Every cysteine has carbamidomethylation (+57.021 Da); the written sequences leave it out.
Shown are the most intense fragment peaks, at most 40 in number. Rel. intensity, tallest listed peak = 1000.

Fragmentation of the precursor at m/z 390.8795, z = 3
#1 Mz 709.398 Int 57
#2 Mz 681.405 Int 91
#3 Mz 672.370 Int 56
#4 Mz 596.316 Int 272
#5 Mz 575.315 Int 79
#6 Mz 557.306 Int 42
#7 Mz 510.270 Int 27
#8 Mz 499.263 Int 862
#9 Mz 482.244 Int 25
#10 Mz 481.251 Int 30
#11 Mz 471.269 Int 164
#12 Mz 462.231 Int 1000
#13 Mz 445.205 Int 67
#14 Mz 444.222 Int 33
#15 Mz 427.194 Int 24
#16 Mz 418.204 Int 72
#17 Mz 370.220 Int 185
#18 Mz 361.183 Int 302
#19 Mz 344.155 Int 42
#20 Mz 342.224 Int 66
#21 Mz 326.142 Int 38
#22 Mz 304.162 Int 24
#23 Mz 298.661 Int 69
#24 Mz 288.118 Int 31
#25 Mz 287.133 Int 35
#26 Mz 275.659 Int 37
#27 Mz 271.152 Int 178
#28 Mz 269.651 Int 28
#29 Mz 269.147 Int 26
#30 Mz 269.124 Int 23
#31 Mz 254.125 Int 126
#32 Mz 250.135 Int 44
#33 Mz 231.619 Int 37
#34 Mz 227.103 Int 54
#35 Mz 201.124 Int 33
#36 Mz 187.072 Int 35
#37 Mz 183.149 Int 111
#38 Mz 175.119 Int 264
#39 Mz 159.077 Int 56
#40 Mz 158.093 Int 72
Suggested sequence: NRVEPITGER
P(correct): 99%
Modifications: none | Mass error: +1.2 ppm | Matched intensity: 91% | Cleavages seen: 8 of 9 | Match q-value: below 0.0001 | Protein: Restriction endonuclease type II NotI domain-containing protein (SPO1048, Q5LUK6) | Position in protein: 110-119 | Species: Ruegeria pomeroyi | Precursor neutral mass: 1169.617 Da
Peak annotations: 175.119 is y(1); 304.162 is y(2); 361.183 is y(3); 462.231 is y(4); 231.619 is y(4) 2+; 575.315 is y(5); 672.370 is y(6); 271.152 is b(2); 370.220 is b(3); 499.263 is b(4); 250.135 is b(4) 2+; 596.316 is b(5); 298.661 is b(5) 2+; 709.398 is b(6); 158.093 is y(1)-NH3; 287.133 is y(2)-NH3; 344.155 is y(3)-NH3; 444.222 is y(4)-H2O; 445.205 is y(4)-NH3; 557.306 is y(5)-H2O; 254.125 is b(2)-NH3; 481.251 is b(4)-H2O; 342.224 is a(3); 471.269 is a(4); 681.405 is a(6); 159.077 is internal TG; 187.072 is internal GE; 227.103 is internal EP; 288.118 is internal TGE

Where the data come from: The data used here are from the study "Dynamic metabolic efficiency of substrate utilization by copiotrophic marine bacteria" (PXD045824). The study covers Alteromonas macleodii and Ruegeria pomeroyi DSS-3. Sample details: strain: DSS-3; material: cells; medium: acetate. The protein sample was treated with trypsin for digestion. Instrument = Orbitrap Fusion.